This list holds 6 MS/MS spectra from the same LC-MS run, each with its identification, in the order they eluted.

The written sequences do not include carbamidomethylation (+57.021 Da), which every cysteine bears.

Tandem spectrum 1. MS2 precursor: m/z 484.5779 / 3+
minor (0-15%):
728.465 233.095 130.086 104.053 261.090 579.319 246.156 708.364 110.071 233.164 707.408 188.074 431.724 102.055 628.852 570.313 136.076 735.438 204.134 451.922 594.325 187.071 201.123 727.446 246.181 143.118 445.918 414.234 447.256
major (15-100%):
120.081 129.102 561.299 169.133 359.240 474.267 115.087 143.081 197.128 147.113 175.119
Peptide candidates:
* AAEGLTSNFSDIAR, probability 0.99
Backbone bonds with an ion: 7 of 13
What each peak is:
120.081 imm. F
561.299 y(5)
359.240 y(3)
474.267 y(4)
115.087 a(2)
143.081 b(2)
175.119 y(1)
246.156 y(2)
708.364 y(6)
102.055 imm. E
187.071 int EG

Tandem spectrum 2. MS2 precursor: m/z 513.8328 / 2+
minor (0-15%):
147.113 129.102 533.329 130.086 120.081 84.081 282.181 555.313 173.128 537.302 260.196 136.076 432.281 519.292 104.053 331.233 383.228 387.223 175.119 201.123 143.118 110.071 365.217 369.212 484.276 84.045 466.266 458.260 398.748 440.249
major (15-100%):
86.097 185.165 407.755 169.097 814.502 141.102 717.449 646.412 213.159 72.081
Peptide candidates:
* IVPALTTALK, probability 0.99
Backbone bonds with an ion: 8 of 9
What each peak is:
86.097 imm. L/I
185.165 a(2)
407.755 y(8) 2+
169.097 int PA
814.502 y(8)
141.102 int PA-CO
717.449 y(7)
646.412 y(6)
213.159 b(2)
72.081 imm. V
147.113 y(1)
129.102 y(1)-H2O
533.329 y(5)
130.086 y(1)-NH3
84.081 imm. K-NH3
282.181 int PAL
555.313 int PALTTA
260.196 y(2)
432.281 y(4)
331.233 y(3)
383.228 int PALT
387.223 int ALTT
484.276 int PALTT
398.748 y(8)-H2O 2+

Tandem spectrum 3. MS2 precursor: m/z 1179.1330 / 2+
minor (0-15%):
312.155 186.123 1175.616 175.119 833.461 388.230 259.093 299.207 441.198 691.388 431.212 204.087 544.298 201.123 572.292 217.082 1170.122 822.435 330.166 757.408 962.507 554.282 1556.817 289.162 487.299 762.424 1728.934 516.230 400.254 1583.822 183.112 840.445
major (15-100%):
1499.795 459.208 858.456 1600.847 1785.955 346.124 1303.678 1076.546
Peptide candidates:
* ISEEIGKTPVQVNEAAGFVVNR, probability 0.99
Backbone bonds with an ion: 18 of 21
What each peak is:
1499.795 y(14)
459.208 b(4)
858.456 b(8)
1600.847 y(15)
1785.955 y(17)
346.124 int SEE
1303.678 y(12)
1076.546 y(10)
312.155 b(3)-H2O
186.123 int GK
1175.616 y(11)
175.119 y(1)
833.461 y(8)
388.230 y(3)
259.093 int EE
299.207 int IGK
441.198 b(4)-H2O
691.388 y(6)
431.212 a(4)
544.298 a(5)
201.123 b(2)
572.292 b(5)
217.082 int SE
1170.122 precursor-H2O 2+
330.166 b(3)
757.408 b(7)
962.507 y(9)
554.282 b(5)-H2O
289.162 y(2)
487.299 y(4)
762.424 y(7)
1728.934 y(16)
400.254 int IGKT
1583.822 y(15)-NH3
183.112 b(2)-H2O
840.445 b(8)-H2O

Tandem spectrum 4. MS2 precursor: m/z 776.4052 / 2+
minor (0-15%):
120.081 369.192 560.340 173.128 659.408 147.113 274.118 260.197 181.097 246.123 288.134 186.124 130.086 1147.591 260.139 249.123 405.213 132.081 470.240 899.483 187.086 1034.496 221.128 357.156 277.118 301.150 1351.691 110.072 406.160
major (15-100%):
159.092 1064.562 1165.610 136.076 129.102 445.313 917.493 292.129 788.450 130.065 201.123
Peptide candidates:
* LSWTFEEVDGKLK, probability 0.99
Backbone bonds with an ion: 10 of 12
What each peak is:
159.092 imm. W
1064.562 y(9)
1165.610 y(10)
129.102 y(1)-H2O
445.313 y(4)
917.493 y(8)
788.450 y(7)
201.123 b(2)
120.081 imm. F
369.192 b(3)-H2O
560.340 y(5)
173.128 a(2)
659.408 y(6)
147.113 y(1)
274.118 int SW
260.197 y(2)
246.123 int SW-CO
288.134 int WT
186.124 int GK
130.086 y(1)-NH3
1147.591 y(10)-H2O
260.139 int WT-CO
249.123 int TF
470.240 b(4)-H2O
899.483 y(8)-H2O
221.128 int TF-CO
277.118 int FE
301.150 int DGK
1351.691 y(11)
406.160 int FEE

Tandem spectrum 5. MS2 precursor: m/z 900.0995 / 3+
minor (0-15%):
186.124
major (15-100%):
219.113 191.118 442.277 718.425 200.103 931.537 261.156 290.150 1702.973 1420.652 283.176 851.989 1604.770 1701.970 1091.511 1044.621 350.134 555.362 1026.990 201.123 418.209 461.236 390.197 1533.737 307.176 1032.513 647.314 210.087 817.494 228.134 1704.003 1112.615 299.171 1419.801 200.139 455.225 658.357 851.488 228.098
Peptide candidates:
* AFAQVEGYEVALCDIKQEWAEGGK, probability 0.99
Backbone bonds with an ion: 13 of 23
What each peak is:
219.113 b(2)
191.118 a(2)
200.103 int AQ
261.156 y(3)
290.150 b(3)
1420.652 y(12)
1604.770 y(14)
1091.511 y(19) 2+
350.134 int EGY
1026.990 y(18) 2+
418.209 b(4)
461.236 y(5)
390.197 y(4)
1533.737 y(13)
1032.513 y(9)
647.314 y(6)
228.134 int QV
299.171 int AQV
200.139 int QV-CO
186.124 y(2)-H2O
Looks chimeric with: GTSAGVSYSIAPGKFEVLNVYIPAVR, charge 3, m/z 899.16; its peaks: y(4) 442.277, y(5) 555.362, y(6) 718.425, y(7) 817.494, y(8) 931.537, y(9) 1044.621, y(12) 1419.801, y(15) 1701.970

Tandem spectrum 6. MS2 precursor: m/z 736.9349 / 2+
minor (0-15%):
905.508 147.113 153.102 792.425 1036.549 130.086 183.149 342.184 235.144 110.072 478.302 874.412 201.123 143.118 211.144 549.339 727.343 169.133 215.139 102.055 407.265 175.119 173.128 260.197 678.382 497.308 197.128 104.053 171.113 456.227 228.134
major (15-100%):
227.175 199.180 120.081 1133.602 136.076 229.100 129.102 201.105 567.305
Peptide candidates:
* ILIPMINEAAFIK, probability 0.99
Backbone bonds with an ion: 11 of 12
What each peak is:
227.175 b(2)
199.180 a(2)
120.081 imm. F
1133.602 y(10)
229.100 int PM
129.102 y(1)-H2O
201.105 int PM-CO
567.305 y(10) 2+
905.508 y(8)
147.113 y(1)
792.425 y(7)
1036.549 y(9)
130.086 y(1)-NH3
183.149 int IP-CO
342.184 int IPM
478.302 y(4)
211.144 int IP
549.339 y(5)
102.055 imm. E
407.265 y(3)
260.197 y(2)
678.382 y(6)
104.053 imm. M
456.227 int PMIN
228.134 int IN

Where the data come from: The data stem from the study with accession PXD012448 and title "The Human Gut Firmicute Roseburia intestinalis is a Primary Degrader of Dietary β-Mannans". The biological source of the sample is Roseburia intestinalis L1-82. Recorded for this sample: strain: L1-82; genome: PRJNA30005; medium: YCFA with 0.5% glucose; time: mid-exponential phase. Digested with trypsin. Spectra were acquired by HCD fragmentation; the instrument was Q Exactive.